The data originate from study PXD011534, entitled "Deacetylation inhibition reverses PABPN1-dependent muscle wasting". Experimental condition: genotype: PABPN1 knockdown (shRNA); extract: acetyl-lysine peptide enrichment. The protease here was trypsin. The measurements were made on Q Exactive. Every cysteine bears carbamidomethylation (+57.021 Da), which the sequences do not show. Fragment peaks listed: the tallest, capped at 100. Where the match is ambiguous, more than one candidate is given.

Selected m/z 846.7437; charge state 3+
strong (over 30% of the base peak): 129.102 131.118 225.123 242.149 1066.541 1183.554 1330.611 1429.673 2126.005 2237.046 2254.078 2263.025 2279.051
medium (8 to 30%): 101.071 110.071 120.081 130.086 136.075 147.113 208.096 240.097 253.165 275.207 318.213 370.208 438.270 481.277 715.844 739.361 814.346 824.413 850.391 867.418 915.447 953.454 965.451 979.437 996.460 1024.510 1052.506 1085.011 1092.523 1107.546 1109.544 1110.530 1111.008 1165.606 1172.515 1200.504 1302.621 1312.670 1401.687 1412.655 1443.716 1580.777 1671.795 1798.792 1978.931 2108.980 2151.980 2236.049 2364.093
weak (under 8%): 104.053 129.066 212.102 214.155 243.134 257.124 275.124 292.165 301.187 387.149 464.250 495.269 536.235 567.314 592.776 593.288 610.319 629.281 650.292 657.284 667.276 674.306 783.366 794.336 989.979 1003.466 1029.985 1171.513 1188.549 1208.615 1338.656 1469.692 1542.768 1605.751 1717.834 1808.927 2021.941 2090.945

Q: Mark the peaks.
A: 147.113 y1 +K; 318.213 y2 +K[Carbamyl]; 481.277 y3 +Y; 610.319 y4 +E; 739.361 y5 +E; 867.418 y6 +Q; 996.460 y7 +E; 1109.544 y8 +L; 1208.615 y9 +V; 2021.941 y15; 1085.011 y16++ +F; 242.149 b2 +LQ; 370.208 b3 +Q; 915.447 b7; 1052.506 b8 +H; 1183.554 b9 +M; 1330.611 b10 +F; 1429.673 b11 +V; 1542.768 b12 +L; 1671.795 b13 +E; 1111.008 b17++; 129.102 y1-H2O; 130.086 y1-NH3; 301.187 y2-NH3; 464.250 y3-NH3; 593.288 y4-NH3; 850.391 y6-NH3; 979.437 y7-NH3; 1092.523 y8-NH3; 1338.656 y10-NH3; 1469.692 y11-NH3; 2151.980 y16-NH3; 2279.051 y17-H2O; 225.123 b2-NH3; 1412.655 b11-NH3; 214.155 a2; 1024.510 a8; 1302.621 a10; 1401.687 a11; 243.134 internal LE; 257.124 internal QQ; 275.124 internal HH; 387.149 internal EQE; 536.235 internal FNHH; 101.071 imm Q; 104.053 imm M; 110.071 imm H; 120.081 imm F; 136.075 imm Y

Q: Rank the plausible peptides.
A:
  LQQFFNHHMFVLEQEEYK[Carbamyl]K	90%

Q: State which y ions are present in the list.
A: y1, y2, y3, y4, y5, y6, y7, y8, y9, y15 and y16.

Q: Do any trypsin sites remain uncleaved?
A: It has none.